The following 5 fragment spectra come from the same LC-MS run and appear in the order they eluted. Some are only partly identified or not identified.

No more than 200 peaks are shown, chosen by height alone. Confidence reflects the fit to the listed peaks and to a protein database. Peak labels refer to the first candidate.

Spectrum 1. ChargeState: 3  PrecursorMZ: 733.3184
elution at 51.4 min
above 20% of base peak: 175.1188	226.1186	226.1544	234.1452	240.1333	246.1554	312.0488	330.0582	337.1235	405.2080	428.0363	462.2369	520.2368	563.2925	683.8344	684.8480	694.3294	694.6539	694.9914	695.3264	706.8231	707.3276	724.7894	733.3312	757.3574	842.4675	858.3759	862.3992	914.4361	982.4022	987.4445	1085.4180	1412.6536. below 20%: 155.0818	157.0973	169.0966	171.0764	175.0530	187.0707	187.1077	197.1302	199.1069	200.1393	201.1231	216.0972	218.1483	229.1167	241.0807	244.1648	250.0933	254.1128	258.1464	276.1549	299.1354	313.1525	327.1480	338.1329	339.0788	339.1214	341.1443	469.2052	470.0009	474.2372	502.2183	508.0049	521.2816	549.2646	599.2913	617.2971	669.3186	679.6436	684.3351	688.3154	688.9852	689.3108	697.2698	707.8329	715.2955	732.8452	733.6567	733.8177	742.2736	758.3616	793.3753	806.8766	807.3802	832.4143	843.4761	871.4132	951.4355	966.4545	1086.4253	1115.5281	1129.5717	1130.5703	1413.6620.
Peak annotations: b2-98 (171.08), y2 (234.15), y4 (462.24), y5 (549.26), y13(2+) (706.82), y13(2+) isotope (707.33), y13(2+) 2nd isotope (707.83), y14(2+) (757.36), y15(2+) (806.88), y15(2+) isotope (807.38), y8 (858.38), y16-17(2+) (862.40), y17(2+) (914.44), b18(2+) (982.40), y10 (1115.53), y13 (1412.65), y13 isotope (1413.66)
Candidates:
- S(+79.97)TTSQVTPAEEKDGHSPMSK as its M+1 isotope 45%
- S(+79.97)TTSQ(+0.98)VTPAEEKDGHSPMSK 30%
- ST(+79.97)TSQVTPAEEKDGHSPMSK as its M+1 isotope 20%

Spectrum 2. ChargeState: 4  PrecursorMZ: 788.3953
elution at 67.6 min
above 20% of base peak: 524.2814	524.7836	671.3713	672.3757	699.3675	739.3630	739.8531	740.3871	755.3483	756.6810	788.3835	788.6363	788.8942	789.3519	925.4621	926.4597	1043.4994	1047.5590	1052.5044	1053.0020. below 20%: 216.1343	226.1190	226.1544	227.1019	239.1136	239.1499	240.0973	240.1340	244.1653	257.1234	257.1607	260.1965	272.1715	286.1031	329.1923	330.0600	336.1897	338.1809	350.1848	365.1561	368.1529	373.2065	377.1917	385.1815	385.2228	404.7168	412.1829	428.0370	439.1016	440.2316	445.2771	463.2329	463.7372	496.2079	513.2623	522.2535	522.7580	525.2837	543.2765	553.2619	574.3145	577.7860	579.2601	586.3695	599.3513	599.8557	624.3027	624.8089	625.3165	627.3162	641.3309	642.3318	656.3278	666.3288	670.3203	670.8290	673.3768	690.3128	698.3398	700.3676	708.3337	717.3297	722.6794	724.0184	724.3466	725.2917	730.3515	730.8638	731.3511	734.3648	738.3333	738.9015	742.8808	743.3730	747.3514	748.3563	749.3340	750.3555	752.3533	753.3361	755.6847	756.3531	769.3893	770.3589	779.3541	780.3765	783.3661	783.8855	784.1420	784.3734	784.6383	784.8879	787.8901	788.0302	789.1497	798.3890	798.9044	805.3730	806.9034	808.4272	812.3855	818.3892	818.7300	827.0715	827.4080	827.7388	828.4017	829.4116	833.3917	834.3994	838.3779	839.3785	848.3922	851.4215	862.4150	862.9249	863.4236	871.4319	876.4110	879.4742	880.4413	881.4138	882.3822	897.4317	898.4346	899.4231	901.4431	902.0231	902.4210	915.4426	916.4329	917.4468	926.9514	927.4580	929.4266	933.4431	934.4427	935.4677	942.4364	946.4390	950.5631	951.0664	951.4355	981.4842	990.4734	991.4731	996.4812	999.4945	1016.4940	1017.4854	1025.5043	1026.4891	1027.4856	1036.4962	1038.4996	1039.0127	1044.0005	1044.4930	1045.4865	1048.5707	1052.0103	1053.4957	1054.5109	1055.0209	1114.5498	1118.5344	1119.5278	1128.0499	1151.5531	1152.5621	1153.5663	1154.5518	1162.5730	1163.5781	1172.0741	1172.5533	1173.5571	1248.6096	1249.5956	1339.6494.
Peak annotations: b2-18 (239.15), b2-17 (240.13), b2 (257.16), y2 (260.20), y6(2+) (336.19), internal-PAAH (377.19), internal-QQQ (385.18), b3 (385.22), y7(2+) (404.72), internal-PEGQ (412.18), y8(2+) (440.23), y4 (445.28), y10(2+) (524.28), y10(2+) isotope (524.78), y10(2+) 2nd isotope (525.28), y5 (574.31), b9(2+) (577.79), b5-17 (624.30), b5 (641.33), b5 isotope (642.33), y18(3+) (666.33), y6 (671.37), y6 isotope (672.38), y6 2nd isotope (673.38), y25(4+) (724.35), b18(3+) (734.36), y14(2+) (742.88), b6-17 (752.35), b6 (769.39), p-18(4+) (783.89), p-17(4+) (784.14), p(4+) (788.38), p(4+) isotope (788.64), p(4+) 2nd isotope (788.89), p(4+) 3rd isotope (789.15), y15-17(2+) (798.39), y15(2+) (806.90), y7 (808.43), b14(2+) (862.42), y8 (879.47), b7-18 (880.44), b7-17 (881.41), y18-17(2+) (990.47), b8 (1026.49), b8 isotope (1027.49), b17-18(2+) (1043.50), b17-18(2+) isotope (1044.00), y10 (1047.56), y10 isotope (1048.57), b17(2+) (1052.50), b17(2+) isotope (1053.00), b17(2+) 2nd isotope (1053.50), y20-17(2+) (1118.53), b19-17(2+) (1128.05), b9 (1154.55), y11 (1162.57), y11 isotope (1163.58), b20(2+) (1172.07)
Candidates:
- KQQQQQQ(+0.98)QQQQQQGHKDPAAHPEGQLK 35%
- KQQQQQQQ(+0.98)QQQQQGHKDPAAHPEGQLK 15%
- KQQQQQQQQQQQQGHKDPAAHPEGQLK as its M+1 isotope 10%
- KQQQQQQQQQQQ(+0.98)QGHKDPAAHPEGQLK 10%

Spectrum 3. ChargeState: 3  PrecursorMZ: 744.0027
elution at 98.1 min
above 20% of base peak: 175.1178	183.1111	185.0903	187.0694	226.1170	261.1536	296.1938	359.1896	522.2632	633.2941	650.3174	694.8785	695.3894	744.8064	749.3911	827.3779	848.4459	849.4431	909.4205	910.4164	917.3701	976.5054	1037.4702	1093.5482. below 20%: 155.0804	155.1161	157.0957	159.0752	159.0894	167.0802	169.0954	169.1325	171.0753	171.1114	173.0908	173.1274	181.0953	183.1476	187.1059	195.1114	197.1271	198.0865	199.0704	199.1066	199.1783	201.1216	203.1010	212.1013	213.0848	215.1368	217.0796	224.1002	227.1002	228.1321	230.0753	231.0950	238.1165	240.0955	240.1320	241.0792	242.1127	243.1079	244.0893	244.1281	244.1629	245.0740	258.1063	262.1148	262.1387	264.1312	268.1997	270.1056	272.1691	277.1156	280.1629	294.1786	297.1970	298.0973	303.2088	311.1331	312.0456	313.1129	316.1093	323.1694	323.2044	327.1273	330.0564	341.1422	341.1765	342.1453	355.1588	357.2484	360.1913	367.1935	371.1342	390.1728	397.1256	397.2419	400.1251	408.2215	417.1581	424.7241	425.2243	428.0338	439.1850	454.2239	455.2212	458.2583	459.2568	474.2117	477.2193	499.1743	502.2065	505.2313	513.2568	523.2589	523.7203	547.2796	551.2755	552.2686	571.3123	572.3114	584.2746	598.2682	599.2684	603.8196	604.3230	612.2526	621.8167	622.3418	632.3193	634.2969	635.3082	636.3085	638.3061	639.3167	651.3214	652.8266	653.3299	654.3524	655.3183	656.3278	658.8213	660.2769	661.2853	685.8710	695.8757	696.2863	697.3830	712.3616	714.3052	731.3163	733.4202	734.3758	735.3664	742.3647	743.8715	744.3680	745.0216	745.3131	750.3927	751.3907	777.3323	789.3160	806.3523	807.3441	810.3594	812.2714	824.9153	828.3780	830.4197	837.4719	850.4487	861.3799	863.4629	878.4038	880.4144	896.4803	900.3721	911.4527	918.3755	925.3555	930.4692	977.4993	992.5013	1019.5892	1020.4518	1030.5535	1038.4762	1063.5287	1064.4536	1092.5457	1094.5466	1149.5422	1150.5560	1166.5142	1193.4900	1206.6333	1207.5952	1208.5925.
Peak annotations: y2 (294.18), y6-18(2+) (367.19), y7(2+) (424.72), y7(2+) isotope (425.22), y10-18(2+) (523.26), y5 (622.34), y13(2+) (652.83), y13(2+) isotope (653.33), b7-98 (714.31), y6-17 (734.38), b7 (812.27), b8-98 (827.38), b8-98 isotope (828.38), y7-18 (830.42), y7 (848.45), y7 isotope (849.44), y7 2nd isotope (850.45), b8 (925.36), y9 (976.51), y10 (1063.53), y11 (1150.56), y12 (1207.60), y12 isotope (1208.59)
Candidates:
- S(+79.97)KSQDADLPGSSGAPENLTFK as its M+1 isotope 60%
- SKS(+79.97)QDADLPGSSGAPENLTFK as its M+1 isotope 25%

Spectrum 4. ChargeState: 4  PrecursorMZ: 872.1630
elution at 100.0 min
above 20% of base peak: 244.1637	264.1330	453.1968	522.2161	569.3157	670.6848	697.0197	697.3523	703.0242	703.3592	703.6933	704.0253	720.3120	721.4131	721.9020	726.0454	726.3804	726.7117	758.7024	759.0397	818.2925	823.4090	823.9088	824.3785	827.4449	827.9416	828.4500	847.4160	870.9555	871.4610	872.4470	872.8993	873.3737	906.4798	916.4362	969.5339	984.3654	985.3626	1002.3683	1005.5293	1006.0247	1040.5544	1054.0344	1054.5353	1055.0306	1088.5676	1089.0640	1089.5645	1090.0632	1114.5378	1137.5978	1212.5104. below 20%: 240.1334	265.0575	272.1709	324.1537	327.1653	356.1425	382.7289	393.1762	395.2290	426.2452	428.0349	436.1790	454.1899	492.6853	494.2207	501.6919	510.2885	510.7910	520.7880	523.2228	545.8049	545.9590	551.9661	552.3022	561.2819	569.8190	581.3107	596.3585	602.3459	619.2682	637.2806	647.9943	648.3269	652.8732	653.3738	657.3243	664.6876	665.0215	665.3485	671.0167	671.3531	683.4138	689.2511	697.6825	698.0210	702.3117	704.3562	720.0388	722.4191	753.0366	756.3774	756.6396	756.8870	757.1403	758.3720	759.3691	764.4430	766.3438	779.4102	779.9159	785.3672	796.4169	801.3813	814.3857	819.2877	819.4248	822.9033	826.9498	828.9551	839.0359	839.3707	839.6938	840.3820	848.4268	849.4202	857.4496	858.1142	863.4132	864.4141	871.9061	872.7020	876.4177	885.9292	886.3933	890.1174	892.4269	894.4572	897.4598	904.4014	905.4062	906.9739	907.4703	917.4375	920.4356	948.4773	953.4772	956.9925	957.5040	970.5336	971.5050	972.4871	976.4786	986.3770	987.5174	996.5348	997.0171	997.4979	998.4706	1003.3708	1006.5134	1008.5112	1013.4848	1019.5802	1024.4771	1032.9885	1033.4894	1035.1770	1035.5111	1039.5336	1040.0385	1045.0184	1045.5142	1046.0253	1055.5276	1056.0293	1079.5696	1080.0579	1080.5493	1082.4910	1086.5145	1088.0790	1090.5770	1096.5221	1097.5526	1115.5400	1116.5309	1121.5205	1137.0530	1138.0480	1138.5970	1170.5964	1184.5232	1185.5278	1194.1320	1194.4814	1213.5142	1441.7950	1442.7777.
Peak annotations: internal-APA (240.13), y2 (272.17), internal-PPE (324.15), internal-APAS (327.17), internal-PEE (356.14), y7(2+) (382.73), internal-PSPL (395.23), y8(2+) (426.25), internal-PPEE (453.20), y10(2+) (510.29), y10(2+) isotope (510.79), y11(2+) (545.80), y16(3+) (551.97), y16(3+) isotope (552.30), y5 (596.36), y12(2+) (602.35), internal-PSPPEE (637.28), y13(2+) (652.87), y13(2+) isotope (653.37), b6 (689.25), b7-98 (720.31), y14(2+) (721.41), y22(3+) (758.70), y22(3+) isotope (759.04), y22(3+) 2nd isotope (759.37), y7 (764.44), b7 (818.29), y16(2+) (827.44), y16(2+) isotope (827.94), y16(2+) 2nd isotope (828.45), y16(2+) 3rd isotope (828.96), y26(3+) (890.12), y18-18(2+) (897.46), b9-98 (904.40), b9-98 isotope (905.41), y18(2+) (906.48), y18(2+) isotope (906.97), y18(2+) 2nd isotope (907.47), b9-18 (984.37), b9-18 isotope (985.36), y20-98(2+) (996.53), b9 (1002.37), b9 isotope (1003.37), y29(3+) (1008.51), y10 (1019.58), y21-98(2+) (1040.04), y20(2+) (1045.51), y22-98(2+) (1088.57), y22-98(2+) isotope (1089.06), y22-98(2+) 2nd isotope (1089.56), y22-98(2+) 3rd isotope (1090.06), b11-98 (1114.54), b11-98 isotope (1115.54), a11 (1184.52), a11 isotope (1185.53), b11-18 (1194.48), b11 (1212.51), b11 isotope (1213.51), y14 (1441.80)
Candidates:
- T(+79.97)PSPPEEPSPLPSPT(+79.97)ASPN(+0.98)HTLAPASPAPARPR 70%
- T(+79.97)PSPPEEPSPLPSPTAS(+79.97)PNHTLAPASPAPARPR as its M+1 isotope 5%
- TPS(+79.97)PPEEPSPLPSPTAS(+79.97)PNHTLAPASPAPARPR as its M+1 isotope 5%

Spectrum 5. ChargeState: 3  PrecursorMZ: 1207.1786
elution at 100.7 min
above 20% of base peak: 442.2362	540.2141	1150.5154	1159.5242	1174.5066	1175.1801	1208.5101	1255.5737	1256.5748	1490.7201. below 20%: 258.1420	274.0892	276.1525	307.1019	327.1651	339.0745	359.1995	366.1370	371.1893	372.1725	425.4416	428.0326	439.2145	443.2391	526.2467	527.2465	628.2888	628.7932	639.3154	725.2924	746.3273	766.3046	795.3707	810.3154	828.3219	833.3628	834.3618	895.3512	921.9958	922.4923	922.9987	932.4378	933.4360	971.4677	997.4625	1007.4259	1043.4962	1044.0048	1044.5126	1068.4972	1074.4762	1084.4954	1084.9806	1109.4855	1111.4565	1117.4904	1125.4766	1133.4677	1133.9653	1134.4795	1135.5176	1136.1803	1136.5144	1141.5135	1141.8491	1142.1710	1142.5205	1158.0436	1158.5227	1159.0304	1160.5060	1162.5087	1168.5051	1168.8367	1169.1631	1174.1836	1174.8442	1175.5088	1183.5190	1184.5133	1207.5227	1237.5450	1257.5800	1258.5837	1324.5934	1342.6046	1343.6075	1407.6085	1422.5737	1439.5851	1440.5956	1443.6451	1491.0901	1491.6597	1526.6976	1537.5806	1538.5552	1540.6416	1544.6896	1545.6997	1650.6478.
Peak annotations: y2-18 (258.14), y2 (276.15), b3 (359.20), y3 (439.21), b4-98 (442.24), b4-98 isotope (443.24), y4 (526.25), y4 isotope (527.25), b4 (540.21), y11(2+) (628.29), y11(2+) isotope (628.79), y6 (746.33), b6 (766.30), y7 (833.36), y7 isotope (834.36), b7 (895.35), y8 (932.44), y8 isotope (933.44), b10-98 (1074.48), b20-98(2+) (1133.47), b20-98(2+) isotope (1133.97), y10-17 (1141.51), y10-17 isotope (1142.52), y10 (1158.52), y10 isotope (1159.52), p-98(3+) (1174.18), y11-18 (1237.55), y11 (1255.57), y11 isotope (1256.57), y11 2nd isotope (1257.58), y11 3rd isotope (1258.58), y12 (1342.60), y12 isotope (1343.61), b13-98 (1439.59), b13-98 isotope (1440.60), y13 (1443.65), y14-18 (1526.70), b13 (1537.58), y14 (1544.69), y14 isotope (1545.70), b14 (1650.65)
Candidates:
- TTRT(+79.97)PEEGGYSYDIS(+79.97)EKTTSPPEVSGYSYEK as its M+1 isotope 70%
- TTRT(+79.97)PEEGGYSYDISEKTTS(+79.97)PPEVSGYSYEK as its M+1 isotope 10%
- TTRT(+79.97)PEEGGYSYDISEKT(+79.97)TSPPEVSGYSYEK as its M+1 isotope 10%

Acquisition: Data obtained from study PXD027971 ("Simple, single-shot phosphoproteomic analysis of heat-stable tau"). The study covers Macaca mulatta and Rattus norvegicus. Conditions of this sample: material: dorsolateral prefrontal cortex; time: 25.3 years of age; age group: aged; extract: heat-stable fraction, TiO2 phosphopeptide enrichment. Digestion of the proteins employed trypsin. MS/MS acquired on Q Exactive.